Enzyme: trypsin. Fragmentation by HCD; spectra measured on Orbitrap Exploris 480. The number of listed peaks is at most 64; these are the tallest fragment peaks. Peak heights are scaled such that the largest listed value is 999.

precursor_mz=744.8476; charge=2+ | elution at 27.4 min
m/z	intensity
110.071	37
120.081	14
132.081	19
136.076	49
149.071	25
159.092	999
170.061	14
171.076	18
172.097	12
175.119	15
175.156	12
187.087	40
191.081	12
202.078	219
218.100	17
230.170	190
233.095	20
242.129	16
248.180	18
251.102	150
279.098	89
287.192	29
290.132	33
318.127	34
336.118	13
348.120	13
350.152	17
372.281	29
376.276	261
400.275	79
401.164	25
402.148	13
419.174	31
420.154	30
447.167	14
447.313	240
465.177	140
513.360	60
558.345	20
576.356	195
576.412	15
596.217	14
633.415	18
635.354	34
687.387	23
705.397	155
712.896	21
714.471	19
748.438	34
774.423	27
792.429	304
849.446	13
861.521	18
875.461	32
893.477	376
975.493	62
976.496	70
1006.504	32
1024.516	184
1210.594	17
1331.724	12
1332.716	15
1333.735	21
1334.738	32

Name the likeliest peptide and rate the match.
DYWMTSEEAK[TMT6plex] - 99%

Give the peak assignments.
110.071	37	?
120.081	14	?
132.081	19	?
136.076	49	immonium Y
149.071	25	?
159.092	999	immonium W
170.061	14	?
171.076	18	?
172.097	12	?
175.119	15	?
175.156	12	?
187.087	40	?
191.081	12	?
202.078	219	?
218.100	17	?
230.170	190	cleaved tag
233.095	20	int(MT)
242.129	16	?
248.180	18	?
251.102	150	a2
279.098	89	b2
287.192	29	?
290.132	33	int(WM-CO)
318.127	34	int(WM)
336.118	13	?
348.120	13	?
350.152	17	int(YW)
372.281	29	?
376.276	261	y1
400.275	79	?
401.164	25	int(WMT-H2O)
402.148	13	?
419.174	31	int(WMT)
420.154	30	?
447.167	14	b3-H2O
447.313	240	y2
465.177	140	b3
513.360	60	?
558.345	20	y3-H2O
576.356	195	y3
576.412	15	?
596.217	14	b4
633.415	18	?
635.354	34	?
687.387	23	y4-H2O
705.397	155	y4
712.896	21	?
714.471	19	?
748.438	34	?
774.423	27	y5-H2O
792.429	304	y5
849.446	13	?
861.521	18	?
875.461	32	y6-H2O
893.477	376	y6
975.493	62	?
976.496	70	?
1006.504	32	y7-H2O
1024.516	184	y7
1210.594	17	y8
1331.724	12	?
1332.716	15	?
1333.735	21	?
1334.738	32	?

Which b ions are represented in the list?
b2, b3 and b4.

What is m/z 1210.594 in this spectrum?
The ion observed at m/z 1210.594 is y8. It represents the last 8 residues (WMTSEEAK), charge 1+.